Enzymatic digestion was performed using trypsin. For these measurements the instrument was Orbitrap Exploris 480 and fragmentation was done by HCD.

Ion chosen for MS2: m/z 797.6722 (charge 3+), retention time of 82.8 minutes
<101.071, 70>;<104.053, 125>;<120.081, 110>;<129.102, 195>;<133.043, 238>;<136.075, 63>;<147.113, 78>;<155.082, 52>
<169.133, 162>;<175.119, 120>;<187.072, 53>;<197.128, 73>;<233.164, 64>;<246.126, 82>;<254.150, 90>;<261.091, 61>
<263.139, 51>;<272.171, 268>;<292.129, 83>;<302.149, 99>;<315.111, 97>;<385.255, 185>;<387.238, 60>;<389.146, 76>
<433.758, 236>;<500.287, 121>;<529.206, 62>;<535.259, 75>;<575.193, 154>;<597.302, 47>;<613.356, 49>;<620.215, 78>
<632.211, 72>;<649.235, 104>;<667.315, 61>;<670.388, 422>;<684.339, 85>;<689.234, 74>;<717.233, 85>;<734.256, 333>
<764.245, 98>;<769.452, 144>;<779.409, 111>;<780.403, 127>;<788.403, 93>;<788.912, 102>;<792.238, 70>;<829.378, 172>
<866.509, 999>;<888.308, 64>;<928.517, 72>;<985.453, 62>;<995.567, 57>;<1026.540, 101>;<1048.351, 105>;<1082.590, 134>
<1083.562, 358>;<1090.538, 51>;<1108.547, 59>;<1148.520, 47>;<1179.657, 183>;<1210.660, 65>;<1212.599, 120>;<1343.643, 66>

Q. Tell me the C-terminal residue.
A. R, arginine.

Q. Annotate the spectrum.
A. 175.119 [y1 +R] | 272.171 [y2 +P] | 385.255 [y3 +I] | 500.287 [y4 +D] | 670.388 [y6 +GI] | 769.452 [y7 +V] | 866.509 [y8 +P] | 433.758 [y8^2] | 1026.540 [y9 +C(cam)] | 1083.562 [y10 +G] | 1212.599 [y11 +E] | 1343.643 [y12 +M] | 829.378 [y15^2 +PGC(cam)] | 389.146 [b3 +C(cam)LD] | 620.215 [b5 +C(cam)A] | 734.256 [b6 +N] | 717.233 [b6-NH3] | 133.043 [a1] | 246.126 [a2] | 155.082 [PG internal] | 169.133 [PV-CO internal] | 187.072 [EG internal] | 197.128 [PV internal] | 254.150 [PVG internal] | 261.091 [ME internal] | 315.111 [PGC(cam) internal] | 575.193 [PGC(cam)ME internal] | 104.053 [imm(M)]

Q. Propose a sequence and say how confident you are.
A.
* C(cam)LDC(cam)ANPGC(cam)MEGC(cam)PVGIDIPR, near certain, 99%

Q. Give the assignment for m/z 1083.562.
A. m/z: 1083.562 | Ion: y10 | Description: the last 10 residues (GCPVGIDIPR), charge 1+

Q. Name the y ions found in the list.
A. y1, y2, y3, y4, y6, y7, y8, y9, y10, y11, y12 and y15.